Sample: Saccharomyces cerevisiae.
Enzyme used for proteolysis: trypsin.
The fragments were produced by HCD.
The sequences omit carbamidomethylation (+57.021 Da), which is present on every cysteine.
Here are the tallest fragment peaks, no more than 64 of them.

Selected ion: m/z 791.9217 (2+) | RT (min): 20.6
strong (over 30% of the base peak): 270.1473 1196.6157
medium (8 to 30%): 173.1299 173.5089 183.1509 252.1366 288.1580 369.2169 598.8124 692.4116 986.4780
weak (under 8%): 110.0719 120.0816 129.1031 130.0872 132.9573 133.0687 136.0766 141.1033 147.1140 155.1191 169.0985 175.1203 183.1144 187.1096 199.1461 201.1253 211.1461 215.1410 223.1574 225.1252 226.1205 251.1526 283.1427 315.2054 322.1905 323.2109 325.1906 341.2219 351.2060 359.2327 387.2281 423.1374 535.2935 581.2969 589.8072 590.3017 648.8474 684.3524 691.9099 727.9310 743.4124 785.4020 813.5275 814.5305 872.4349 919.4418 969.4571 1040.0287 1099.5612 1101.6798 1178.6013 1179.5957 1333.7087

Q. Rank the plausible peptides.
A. VSTVPINSTSFQFR
Confidence: firm
Other contenders: -

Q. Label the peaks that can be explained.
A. Imm-F at 120.0816, b2-H2O at 169.0985, int. TV-CO at 173.1299, y1 at 175.1203, int. TV-H2O at 183.1144, int. PI-CO at 183.1509, b2 at 187.1096, int. TV at 201.1253, int. PI at 211.1461, b3-H2O at 270.1473, b3 at 288.1580, y2 at 322.1905, int. PIN at 325.1906, a4 at 359.2327, b4-H2O at 369.2169, b4 at 387.2281, y10-H2O^2+ at 589.8072, y10-NH3^2+ at 590.3017, y10^2+ at 598.8124, y5 at 684.3524, y6 at 785.4020, y7 at 872.4349, y8-NH3 at 969.4571, y8 at 986.4780, y9 at 1099.5612, y10-H2O at 1178.6013, y10-NH3 at 1179.5957, y10 at 1196.6157

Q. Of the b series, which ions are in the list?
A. b2, b3 and b4.

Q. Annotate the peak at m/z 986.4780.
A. The peak at m/z 986.4780 comes from y8, that is, the last 8 residues (NSTSFQFR), charge 1+.